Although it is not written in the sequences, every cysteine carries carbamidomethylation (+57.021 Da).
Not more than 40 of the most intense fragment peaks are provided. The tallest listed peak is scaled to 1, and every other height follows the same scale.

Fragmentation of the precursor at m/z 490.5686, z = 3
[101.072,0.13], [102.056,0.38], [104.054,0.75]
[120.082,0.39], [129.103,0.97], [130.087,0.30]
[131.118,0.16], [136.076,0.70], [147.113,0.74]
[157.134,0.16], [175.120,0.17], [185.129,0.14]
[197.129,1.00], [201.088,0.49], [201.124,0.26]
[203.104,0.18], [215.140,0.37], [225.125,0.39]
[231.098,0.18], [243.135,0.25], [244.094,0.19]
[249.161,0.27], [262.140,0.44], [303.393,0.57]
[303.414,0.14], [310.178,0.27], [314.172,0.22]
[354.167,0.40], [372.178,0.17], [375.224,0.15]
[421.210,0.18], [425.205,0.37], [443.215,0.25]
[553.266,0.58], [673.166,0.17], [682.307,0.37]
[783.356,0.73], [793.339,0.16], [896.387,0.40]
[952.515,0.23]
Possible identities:
* ELEALMTEDQYK (prob. 0.99)
Mods: none
Formula: C63H100N14O24S
Calculated monoisotopic mass: 1468.6756 Da
Intensity explained: 71%
Bonds covered: 8 of 11
Protein: Glycine cleavage system H protein, mitochondrial (ppl, Q9U616)
Position in protein: 145-156
Precursor neutral mass: 1468.684 Da
Stretches of unproven order: E1-L2, L5-M6, D9-Q10
Peak labels: 129.10 y1-H2O, 104.05 imm. M, 147.11 y1, 783.36 y6, 136.08 imm. Y, 553.27 y4, 201.09 int EA, 354.17 b3-H2O, 896.39 y7-H2O, 225.13 b2-H2O, 102.06 a1, 425.21 b4-H2O, 682.31 y5, 215.14 a2, 130.09 y1-NH3, 310.18 y2, 443.22 b4, 243.14 b2, 314.17 int LEA, 244.09 int DQ, 203.10 int TE-CO, 421.21 y3-NH3, 231.10 int TE, 372.18 b3, 157.13 int AL-CO, 185.13 int AL, 101.07 imm. Q

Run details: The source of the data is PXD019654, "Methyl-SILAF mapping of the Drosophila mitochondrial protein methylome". The material is from Drosophila melanogaster. Protein digestion was performed with trypsin. Fragmentation used: HCD.